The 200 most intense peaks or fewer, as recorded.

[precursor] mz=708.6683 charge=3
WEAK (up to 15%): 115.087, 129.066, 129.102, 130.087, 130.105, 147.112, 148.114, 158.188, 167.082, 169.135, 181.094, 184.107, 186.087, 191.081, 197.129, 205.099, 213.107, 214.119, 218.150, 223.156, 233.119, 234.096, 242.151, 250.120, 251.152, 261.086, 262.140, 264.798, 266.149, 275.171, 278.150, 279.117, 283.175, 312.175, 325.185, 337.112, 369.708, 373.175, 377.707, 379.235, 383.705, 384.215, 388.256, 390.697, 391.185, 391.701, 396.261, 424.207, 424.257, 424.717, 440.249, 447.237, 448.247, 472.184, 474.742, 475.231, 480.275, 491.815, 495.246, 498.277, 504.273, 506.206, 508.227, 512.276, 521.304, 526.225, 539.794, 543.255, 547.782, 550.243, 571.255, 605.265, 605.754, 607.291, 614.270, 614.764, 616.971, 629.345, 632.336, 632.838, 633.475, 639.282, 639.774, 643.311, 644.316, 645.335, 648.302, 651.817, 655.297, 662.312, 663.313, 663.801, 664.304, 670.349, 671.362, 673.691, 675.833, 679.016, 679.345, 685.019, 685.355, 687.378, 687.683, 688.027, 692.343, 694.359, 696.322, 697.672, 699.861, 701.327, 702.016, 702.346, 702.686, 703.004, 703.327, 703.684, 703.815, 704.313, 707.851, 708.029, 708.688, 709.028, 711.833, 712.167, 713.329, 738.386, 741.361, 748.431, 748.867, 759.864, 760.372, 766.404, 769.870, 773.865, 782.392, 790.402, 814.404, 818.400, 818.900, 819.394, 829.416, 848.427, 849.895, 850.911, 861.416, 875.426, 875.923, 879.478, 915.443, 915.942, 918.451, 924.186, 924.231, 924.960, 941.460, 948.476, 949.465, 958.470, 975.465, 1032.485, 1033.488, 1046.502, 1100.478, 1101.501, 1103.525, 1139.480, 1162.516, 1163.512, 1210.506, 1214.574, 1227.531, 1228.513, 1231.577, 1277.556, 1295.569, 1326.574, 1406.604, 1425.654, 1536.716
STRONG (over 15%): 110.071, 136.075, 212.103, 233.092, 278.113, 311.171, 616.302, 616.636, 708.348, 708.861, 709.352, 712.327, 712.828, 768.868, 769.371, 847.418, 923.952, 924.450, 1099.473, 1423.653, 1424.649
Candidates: {"YNPNVLPVQC[Trioxidation]TGKRDEDK": 0.90}
Modified residues: trioxidation on C10 | Chemical formula: C88H142N26O33S | Calculated mass: 2122.9953 Da | Precursor mass error: -5.8 ppm | Explained intensity: 62% | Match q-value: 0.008 | Order taken from the database: Y1-N2
Peak assignments:
- 712.327: y12^2
- 136.075: imm. Y
- 311.171: int. PNV
- 712.828: y12^2 isotope
- 1423.653: y12
- 768.868: y13^2
- 212.103: int. NP
- 923.952: y16^2
- 278.113: b2
- 924.450: y16^2 isotope
- 1424.649: y12 isotope
- 769.371: y13^2 isotope
- 847.418: y7
- 616.302: y16^3
- 1099.473: y9
- 616.636: y16^3 isotope
- 129.102: y1-18
- 147.112: y1
- 261.086: b2-17
- 875.426: y15^2
- 818.400: y14^2
- 424.257: int. PNVL
- 875.923: y15^2 isotope
- 703.327: y12-18^2
- 703.815: y12-17^2
- 325.185: int. PVQ
- 250.120: a2
- 662.312: y5
- 713.329: y12^2 2nd isotope
- 948.476: y8
- 1100.478: y9 isotope
- 312.175: int. PNV isotope
- 769.870: y13^2 2nd isotope
- 818.900: y14^2 isotope
- 474.742: y8^2
- 614.270: y10^2
- 1425.654: y12 2nd isotope
- 262.140: y2
- 1227.531: y10
- 663.313: y5 isotope
- 848.427: y7 isotope
- 472.184: b4-17
- 790.402: y6
- 130.087: y1-17
- 184.107: int. NP-28
- 703.004: parent-17^3
- 915.443: y16-17^2
- 879.478: b8-18
- 704.313: y12-17^2 isotope
- 1536.716: y13
- 616.971: y16^3 2nd isotope
- 1326.574: y11
- 506.206: y4
- 214.119: int. NV
- 1406.604: y12-17
- 915.942: y16-17^2 isotope
- 1210.506: y10-17
- 213.107: int. NP isotope
- 571.255: b5-17
- 391.185: y3
- 605.265: y10-18^2
- 169.135: int. PV-28
- 373.175: y3-18
- 760.372: y13-18^2 isotope
- 279.117: b2 isotope
- 759.864: y13-18^2
- 655.297: y11-17^2
- 550.243: y9^2
- 664.304: y11^2 isotope
- 605.754: y10-17^2
- 663.801: y11^2
- 197.129: int. PV
- 829.416: y7-18
- 130.105: y1-18 isotope
- 148.114: y1 isotope

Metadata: The study's record names Homo sapiens and Mus musculus. Digested with trypsin. Fragment ions were generated by HCD.